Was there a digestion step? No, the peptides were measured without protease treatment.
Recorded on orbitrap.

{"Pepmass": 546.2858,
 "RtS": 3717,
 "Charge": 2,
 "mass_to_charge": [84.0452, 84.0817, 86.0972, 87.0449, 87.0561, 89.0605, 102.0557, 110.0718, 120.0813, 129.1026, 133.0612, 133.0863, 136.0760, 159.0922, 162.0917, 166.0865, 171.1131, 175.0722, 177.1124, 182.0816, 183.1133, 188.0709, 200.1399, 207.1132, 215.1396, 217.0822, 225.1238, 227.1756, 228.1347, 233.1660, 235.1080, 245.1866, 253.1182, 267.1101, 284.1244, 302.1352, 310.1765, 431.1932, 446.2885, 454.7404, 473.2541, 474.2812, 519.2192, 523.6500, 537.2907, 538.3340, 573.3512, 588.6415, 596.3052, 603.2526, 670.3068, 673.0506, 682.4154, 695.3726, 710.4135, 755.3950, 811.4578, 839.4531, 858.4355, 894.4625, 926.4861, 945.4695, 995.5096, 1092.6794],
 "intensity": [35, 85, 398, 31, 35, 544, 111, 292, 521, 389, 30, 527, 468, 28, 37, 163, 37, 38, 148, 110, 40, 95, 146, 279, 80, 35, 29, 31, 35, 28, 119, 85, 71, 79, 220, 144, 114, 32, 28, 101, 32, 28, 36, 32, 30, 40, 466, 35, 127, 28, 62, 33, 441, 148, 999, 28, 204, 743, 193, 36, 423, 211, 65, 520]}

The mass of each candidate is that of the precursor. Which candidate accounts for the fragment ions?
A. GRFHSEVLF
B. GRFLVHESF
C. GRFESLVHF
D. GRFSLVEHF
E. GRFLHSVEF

Answer: B (GRFLVHESF).

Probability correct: 99%
Marked peaks:
y1	166.0865
y2	253.1182
y4	519.2192
b4	474.2812
b5	573.3512
b6	710.4135
b7	839.4531
b8	926.4861
y2-H2O	235.1080
b8-H2O++	454.7404
a4	446.2885
a6	682.4154
a7	811.4578
internal ES	217.0822
internal HE	267.1101
imm E-H2O	84.0452
imm L/I	86.0972
imm E	102.0557
imm H	110.0718
imm F	120.0813